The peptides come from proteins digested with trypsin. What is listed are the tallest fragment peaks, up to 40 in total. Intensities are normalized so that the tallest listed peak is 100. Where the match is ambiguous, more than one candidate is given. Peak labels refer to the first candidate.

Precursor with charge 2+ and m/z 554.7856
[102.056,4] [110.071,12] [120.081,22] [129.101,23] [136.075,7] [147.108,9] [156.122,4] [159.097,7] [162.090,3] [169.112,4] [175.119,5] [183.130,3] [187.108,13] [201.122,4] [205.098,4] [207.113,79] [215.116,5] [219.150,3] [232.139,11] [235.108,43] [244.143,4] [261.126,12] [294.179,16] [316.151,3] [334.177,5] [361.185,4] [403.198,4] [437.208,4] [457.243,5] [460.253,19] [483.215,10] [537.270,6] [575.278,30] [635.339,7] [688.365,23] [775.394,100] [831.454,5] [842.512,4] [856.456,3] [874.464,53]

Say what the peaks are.
175.12: y1
232.14: y2
361.19: y3
460.25: y4
575.28: y5
688.37: y6
775.39: y7
874.46: y8
235.11: b2
334.18: b3
215.12: y2-NH3
856.46: y8-H2O
403.20: b4-H2O
207.11: a2
187.11: int. VS
201.12: int. SI
316.15: int. SID
102.06: imm(E)
120.08: imm(F)

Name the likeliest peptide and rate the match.
SFVSIDVEGR
Match confidence: very high, 99%

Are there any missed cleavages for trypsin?
Zero missed sites.